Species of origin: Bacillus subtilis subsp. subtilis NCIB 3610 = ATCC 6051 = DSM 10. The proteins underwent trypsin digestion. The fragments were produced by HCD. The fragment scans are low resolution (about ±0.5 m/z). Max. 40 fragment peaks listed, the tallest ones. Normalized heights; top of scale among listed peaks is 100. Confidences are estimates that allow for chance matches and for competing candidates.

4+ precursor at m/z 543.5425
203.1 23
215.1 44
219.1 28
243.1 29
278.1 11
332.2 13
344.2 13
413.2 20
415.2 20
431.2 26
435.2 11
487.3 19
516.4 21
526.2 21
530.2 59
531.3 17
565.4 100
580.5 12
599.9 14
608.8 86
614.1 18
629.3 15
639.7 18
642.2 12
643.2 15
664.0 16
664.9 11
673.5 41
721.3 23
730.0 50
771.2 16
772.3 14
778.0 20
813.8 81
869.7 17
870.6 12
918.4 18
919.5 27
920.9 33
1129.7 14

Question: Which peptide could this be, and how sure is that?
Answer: {"AFITIANYFNHHIVPTQGK": "almost certain, 99%"}

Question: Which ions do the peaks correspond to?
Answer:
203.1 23 n/a
215.1 44 n/a
219.1 28 b2
243.1 29 n/a
278.1 11 n/a
332.2 13 y3 or b3
344.2 13 n/a
413.2 20 n/a
415.2 20 b4-H2O or y4-H2O
431.2 26 n/a
435.2 11 n/a
487.3 19 n/a
516.4 21 n/a
526.2 21 n/a
530.2 59 y5
531.3 17 y5+i
565.4 100 n/a
580.5 12 y15^3 or b15^3
599.9 14 n/a
608.8 86 n/a
614.1 18 y16^3 or b16^3
629.3 15 y6
639.7 18 y11^2
642.2 12 n/a
643.2 15 n/a
664.0 16 n/a
664.9 11 n/a
673.5 41 n/a
721.3 23 y12^2
730.0 50 n/a
771.2 16 n/a
772.3 14 n/a
778.0 20 y13^2
813.8 81 y14^2
869.7 17 n/a
870.6 12 n/a
918.4 18 n/a
919.5 27 n/a
920.9 33 y16^2 or b16^2
1129.7 14 n/a

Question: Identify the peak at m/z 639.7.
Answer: m/z 639.7: y11^2, the last 11 residues (FNHHIVPTQGK), charge 2+.

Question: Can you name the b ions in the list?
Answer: b2.